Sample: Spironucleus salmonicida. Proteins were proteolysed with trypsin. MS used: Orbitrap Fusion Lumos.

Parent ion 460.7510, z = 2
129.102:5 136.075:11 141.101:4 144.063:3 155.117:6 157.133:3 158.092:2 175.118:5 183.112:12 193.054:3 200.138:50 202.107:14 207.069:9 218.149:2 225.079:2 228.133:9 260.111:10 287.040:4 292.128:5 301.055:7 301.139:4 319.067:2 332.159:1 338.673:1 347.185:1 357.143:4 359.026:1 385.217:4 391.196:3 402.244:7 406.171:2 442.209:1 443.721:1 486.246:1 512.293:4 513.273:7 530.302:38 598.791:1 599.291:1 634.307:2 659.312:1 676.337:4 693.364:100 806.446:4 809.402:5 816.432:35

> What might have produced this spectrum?
NLYQNIR, confident

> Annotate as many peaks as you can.
136.075 -> immonium Y, 158.092 -> y1-NH3, 175.118 -> y1, 200.138 -> a2, 228.133 -> b2, 292.128 -> int(YQ), 338.673 -> y5-NH3²⁺, 347.185 -> y5²⁺, 385.217 -> y3-NH3, 391.196 -> b3, 402.244 -> y3, 406.171 -> int(YQN), 512.293 -> y4-H2O, 513.273 -> y4-NH3, 530.302 -> y4, 676.337 -> y5-NH3, 693.364 -> y5, 806.446 -> y6

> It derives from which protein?
Ribonuclease (SS50377_17305, V6LQG9), residues 5 to 11.